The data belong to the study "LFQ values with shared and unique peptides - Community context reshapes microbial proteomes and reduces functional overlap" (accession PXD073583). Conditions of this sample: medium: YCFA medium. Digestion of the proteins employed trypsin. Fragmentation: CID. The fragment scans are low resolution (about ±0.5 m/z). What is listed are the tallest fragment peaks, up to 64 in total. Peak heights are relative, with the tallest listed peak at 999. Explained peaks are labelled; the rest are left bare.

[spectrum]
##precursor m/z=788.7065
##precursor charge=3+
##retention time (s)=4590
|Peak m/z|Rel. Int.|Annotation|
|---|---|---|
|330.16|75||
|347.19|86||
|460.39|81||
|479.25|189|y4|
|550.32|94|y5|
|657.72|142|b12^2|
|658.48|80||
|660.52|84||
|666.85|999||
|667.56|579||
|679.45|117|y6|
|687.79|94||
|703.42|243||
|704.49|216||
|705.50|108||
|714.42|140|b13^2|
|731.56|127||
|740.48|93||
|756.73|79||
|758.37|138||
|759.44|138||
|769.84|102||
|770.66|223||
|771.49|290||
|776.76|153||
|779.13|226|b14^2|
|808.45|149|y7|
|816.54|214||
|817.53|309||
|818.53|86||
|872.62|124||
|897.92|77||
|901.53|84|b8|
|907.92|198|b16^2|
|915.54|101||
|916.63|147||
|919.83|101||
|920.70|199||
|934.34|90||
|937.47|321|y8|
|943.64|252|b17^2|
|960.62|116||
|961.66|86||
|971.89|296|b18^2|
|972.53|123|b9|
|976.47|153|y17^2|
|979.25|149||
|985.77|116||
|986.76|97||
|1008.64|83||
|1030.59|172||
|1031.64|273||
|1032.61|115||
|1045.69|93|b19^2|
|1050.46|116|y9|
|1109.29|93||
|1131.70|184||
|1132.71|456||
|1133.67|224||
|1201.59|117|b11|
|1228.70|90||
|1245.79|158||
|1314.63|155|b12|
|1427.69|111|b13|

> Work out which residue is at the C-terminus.
That is lysine (K).

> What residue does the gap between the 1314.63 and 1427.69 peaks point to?
The interval measures 113.06 and matches leucine or isoleucine (L/I), residue mass 113.08.

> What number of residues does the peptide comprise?
Its length is 21 residues.

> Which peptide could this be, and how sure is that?
ELGLTEEEANDLLEEEAGFQK 99%